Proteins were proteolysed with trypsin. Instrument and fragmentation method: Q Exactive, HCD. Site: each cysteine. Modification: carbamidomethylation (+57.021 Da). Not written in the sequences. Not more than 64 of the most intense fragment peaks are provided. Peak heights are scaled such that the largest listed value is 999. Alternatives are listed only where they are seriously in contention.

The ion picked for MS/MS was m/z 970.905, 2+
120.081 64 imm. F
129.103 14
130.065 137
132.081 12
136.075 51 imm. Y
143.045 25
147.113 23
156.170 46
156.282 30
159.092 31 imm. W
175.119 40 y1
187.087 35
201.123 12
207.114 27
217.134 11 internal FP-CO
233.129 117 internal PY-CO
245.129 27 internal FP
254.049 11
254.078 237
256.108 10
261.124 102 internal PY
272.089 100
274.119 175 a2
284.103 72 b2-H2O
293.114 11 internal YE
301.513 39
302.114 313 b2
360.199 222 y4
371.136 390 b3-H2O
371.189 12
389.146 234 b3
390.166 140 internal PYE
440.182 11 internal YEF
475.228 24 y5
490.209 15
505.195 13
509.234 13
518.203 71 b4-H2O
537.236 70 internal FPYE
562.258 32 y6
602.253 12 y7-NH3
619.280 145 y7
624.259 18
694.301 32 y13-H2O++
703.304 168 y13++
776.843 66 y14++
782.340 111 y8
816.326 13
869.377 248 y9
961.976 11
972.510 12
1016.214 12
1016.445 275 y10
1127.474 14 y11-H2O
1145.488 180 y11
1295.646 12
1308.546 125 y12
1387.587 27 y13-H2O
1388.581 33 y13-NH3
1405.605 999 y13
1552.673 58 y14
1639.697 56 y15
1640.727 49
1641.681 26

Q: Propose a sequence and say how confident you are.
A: DWSFPYEFSYGSDGGAR (almost certain, 99%)